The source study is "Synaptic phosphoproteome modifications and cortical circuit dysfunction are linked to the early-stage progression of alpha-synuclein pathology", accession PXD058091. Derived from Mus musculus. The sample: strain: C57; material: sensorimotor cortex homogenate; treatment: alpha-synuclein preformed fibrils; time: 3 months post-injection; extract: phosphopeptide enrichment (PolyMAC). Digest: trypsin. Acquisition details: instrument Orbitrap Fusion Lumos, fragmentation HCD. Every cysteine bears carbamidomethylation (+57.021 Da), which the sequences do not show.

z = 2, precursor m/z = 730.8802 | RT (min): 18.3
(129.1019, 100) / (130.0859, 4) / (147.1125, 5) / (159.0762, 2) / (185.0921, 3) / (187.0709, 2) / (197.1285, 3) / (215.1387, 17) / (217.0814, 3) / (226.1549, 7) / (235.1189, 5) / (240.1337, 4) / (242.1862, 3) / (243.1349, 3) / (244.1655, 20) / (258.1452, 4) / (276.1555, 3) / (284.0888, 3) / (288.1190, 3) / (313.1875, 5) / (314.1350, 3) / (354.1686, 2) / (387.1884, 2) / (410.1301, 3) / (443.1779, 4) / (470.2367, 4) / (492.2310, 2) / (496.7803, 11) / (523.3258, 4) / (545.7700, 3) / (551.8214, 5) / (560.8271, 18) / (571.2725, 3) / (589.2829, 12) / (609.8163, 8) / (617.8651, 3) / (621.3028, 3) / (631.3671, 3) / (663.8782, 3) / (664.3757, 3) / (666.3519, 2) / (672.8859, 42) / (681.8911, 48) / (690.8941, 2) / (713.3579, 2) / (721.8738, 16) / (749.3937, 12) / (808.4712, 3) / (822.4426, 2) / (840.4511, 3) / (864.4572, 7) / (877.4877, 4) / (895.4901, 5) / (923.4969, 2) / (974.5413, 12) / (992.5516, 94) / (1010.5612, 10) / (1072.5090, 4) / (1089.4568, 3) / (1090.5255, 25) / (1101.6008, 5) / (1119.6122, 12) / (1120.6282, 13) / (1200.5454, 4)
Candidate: EIKPSERPLS[+79.9663]PK
Certainty: high, 99%
Alternative assignments: -
Formula: C61H106N17O22P | Monoisotopic mass: 1459.7436 Da | Mass error: +1.5 ppm | Intensity explained: 72% | Cleavages seen: 6 of 11 | From protein: Rho guanine nucleotide exchange factor 6 (Arhgef6, Q8K4I3) | Residues: 215-226 | Organism: Mus musculus | Measured neutral mass: 1459.746 Da | Order not shown by the fragments: P4-R7, P8-S10
Peak identities:
(129.1019, 100) y_1-H2O / (130.0859, 4) y_1-NH3 / (147.1125, 5) y_1 / (159.0762, 2) ? / (185.0921, 3) int. PS / (187.0709, 2) ? / (197.1285, 3) ? / (215.1387, 17) a_2 / (217.0814, 3) int. SE / (226.1549, 7) y_2-H2O / (235.1189, 5) ? / (240.1337, 4) ? / (242.1862, 3) int. IK / (243.1349, 3) b_2 / (244.1655, 20) y_2 / (258.1452, 4) ? / (276.1555, 3) ? / (284.0888, 3) ? / (288.1190, 3) ? / (313.1875, 5) y_3-H3PO4 / (314.1350, 3) int. PSE / (354.1686, 2) ? / (387.1884, 2) ? / (410.1301, 3) ? / (443.1779, 4) ? / (470.2367, 4) int. PSER / (492.2310, 2) ? / (496.7803, 11) y_9-H3PO4^2 / (523.3258, 4) y_5-H3PO4 / (545.7700, 3) y_9^2 / (551.8214, 5) ? / (560.8271, 18) y_10-H3PO4^2 / (571.2725, 3) ? / (589.2829, 12) ? / (609.8163, 8) y_10^2 / (617.8651, 3) ? / (621.3028, 3) y_5 / (631.3671, 3) ? / (663.8782, 3) ? / (664.3757, 3) ? / (666.3519, 2) y_11^2 / (672.8859, 42) ? / (681.8911, 48) precursor-H3PO4^2 / (690.8941, 2) ? / (713.3579, 2) ? / (721.8738, 16) precursor-H2O^2 / (749.3937, 12) ? / (808.4712, 3) y_7-H3PO4 / (822.4426, 2) b_7-H2O / (840.4511, 3) b_7 / (864.4572, 7) ? / (877.4877, 4) ? / (895.4901, 5) y_8-H3PO4 / (923.4969, 2) ? / (974.5413, 12) ? / (992.5516, 94) y_9-H3PO4 / (1010.5612, 10) ? / (1072.5090, 4) y_9-H2O / (1089.4568, 3) ? / (1090.5255, 25) y_9 / (1101.6008, 5) ? / (1119.6122, 12) b_10-H3PO4 / (1120.6282, 13) y_10-H3PO4 / (1200.5454, 4) b_10-NH3